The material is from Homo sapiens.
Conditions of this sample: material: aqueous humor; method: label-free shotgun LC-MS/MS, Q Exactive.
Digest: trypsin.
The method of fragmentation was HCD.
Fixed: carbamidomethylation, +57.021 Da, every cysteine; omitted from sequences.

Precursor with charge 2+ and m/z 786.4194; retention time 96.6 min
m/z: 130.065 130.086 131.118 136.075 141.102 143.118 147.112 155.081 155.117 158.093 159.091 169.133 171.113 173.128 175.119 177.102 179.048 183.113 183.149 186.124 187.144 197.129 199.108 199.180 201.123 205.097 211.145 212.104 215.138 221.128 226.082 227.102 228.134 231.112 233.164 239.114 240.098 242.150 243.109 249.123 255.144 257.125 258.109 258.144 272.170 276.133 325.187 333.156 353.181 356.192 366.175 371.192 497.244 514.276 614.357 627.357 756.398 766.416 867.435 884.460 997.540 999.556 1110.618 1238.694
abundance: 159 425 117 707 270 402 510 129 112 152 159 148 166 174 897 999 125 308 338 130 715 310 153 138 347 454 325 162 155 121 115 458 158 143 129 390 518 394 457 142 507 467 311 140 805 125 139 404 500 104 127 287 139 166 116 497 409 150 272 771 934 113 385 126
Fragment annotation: y1 = 175.119, y2 = 272.170, y4 = 514.276, y5 = 627.357, y6 = 756.398, y7 = 884.460, y8 = 997.540, y9 = 1110.618, y10 = 1238.694, b2 = 205.097, b3 = 333.156, y1-NH3 = 158.093, y2-NH3 = 255.144, y4-NH3 = 497.244, y7-NH3 = 867.435, a2 = 177.102, internal-LQE-H2O = 353.181, internal-LNQ = 356.192, internal-LQE = 371.192
Candidates, best first:
1) GFQQLLQELNQPR at M+1 (0.90)
Cleavages seen: 10 of 12; Protein: Plasma serine protease inhibitor (SERPINA5, P05154); Position in protein: 110-122; Organism: Homo sapiens